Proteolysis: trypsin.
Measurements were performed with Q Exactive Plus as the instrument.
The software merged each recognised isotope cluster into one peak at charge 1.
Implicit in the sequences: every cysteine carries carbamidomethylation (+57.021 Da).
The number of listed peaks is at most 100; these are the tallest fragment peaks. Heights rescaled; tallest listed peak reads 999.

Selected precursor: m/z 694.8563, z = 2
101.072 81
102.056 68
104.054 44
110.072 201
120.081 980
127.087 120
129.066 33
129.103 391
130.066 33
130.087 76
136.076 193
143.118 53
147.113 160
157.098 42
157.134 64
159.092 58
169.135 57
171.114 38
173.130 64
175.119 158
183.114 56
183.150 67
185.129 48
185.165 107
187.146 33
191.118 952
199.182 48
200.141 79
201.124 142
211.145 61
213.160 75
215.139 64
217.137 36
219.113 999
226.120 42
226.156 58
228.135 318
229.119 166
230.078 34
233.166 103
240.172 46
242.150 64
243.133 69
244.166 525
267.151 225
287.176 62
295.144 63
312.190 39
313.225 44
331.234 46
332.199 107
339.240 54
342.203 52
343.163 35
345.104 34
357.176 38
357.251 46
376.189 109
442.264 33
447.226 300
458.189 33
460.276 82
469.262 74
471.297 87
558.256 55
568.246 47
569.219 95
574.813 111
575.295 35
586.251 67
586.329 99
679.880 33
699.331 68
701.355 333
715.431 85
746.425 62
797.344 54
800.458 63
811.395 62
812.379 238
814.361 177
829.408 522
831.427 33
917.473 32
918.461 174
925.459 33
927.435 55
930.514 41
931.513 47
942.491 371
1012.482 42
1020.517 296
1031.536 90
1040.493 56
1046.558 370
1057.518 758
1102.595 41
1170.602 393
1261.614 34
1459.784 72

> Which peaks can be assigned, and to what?
immonium Q: 101.072
immonium F: 120.081
y1-18: 129.103
y1-17: 130.087
y1: 147.113
int. LP-28: 183.150
a2: 191.118
int. NL-28: 200.141
int. LD-28: 201.124
int. LP: 211.145
b2: 219.113
y2-18: 226.156
int. NL: 228.135
int. LD: 229.119
int. DN: 230.078
int. IQ: 242.150
y2: 244.166
b3: 332.199
y3-18: 339.240
int. LDI: 342.203
int. DNL: 343.163
int. DDN: 345.104
int. DIQ: 357.176
y3: 357.251
int. FLD: 376.189
b4: 447.226
int. DDNL: 458.189
y4: 471.297
y6: 701.355
y7-18: 811.395
y7-17: 812.379
y7: 829.408
y8-17: 925.459
y8: 942.491
y9-17: 1040.493
y9: 1057.518
y10: 1170.602

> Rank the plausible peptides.
AFLDIQDDNLPK
Estimated probability: 99%
Alternative assignments: nothing close

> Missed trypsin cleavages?
Missed sites: 0.